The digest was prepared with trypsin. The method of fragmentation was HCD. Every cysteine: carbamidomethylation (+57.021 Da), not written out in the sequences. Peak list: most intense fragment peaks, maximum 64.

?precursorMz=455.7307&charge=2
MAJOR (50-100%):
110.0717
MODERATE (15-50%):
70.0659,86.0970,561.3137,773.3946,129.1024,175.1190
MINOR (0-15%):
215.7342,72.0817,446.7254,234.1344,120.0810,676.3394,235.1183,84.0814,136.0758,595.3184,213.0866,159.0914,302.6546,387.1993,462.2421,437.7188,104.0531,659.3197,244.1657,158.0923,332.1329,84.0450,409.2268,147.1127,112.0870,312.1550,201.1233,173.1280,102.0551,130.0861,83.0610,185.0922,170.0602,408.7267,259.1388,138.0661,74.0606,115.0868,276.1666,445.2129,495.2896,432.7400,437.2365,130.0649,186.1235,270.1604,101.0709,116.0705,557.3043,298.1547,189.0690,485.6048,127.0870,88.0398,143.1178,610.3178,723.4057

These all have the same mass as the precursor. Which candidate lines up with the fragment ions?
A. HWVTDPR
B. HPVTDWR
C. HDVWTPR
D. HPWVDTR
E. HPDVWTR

Option E: HPDVWTR.

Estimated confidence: 99%
Annotated peaks: 110.0717: imm H | 70.0659: imm P | 561.3137: y4 | 773.3946: y6 | 175.1190: y1 | 72.0817: imm V | 446.7254: precursor-H2O++ | 676.3394: y5 | 235.1183: b2 | 213.0866: PD internal | 159.0914: imm W | 387.1993: y6++ | 462.2421: y3 | 659.3197: y5-NH3 | 158.0923: y1-NH3 | 332.1329: b3-H2O | 112.0870: imm R-NH3 | 312.1550: PDV internal | 185.0922: PD-CO internal | 259.1388: y2-NH3 | 74.0606: imm T | 276.1666: y2 | 445.2129: y3-NH3 | 88.0398: imm D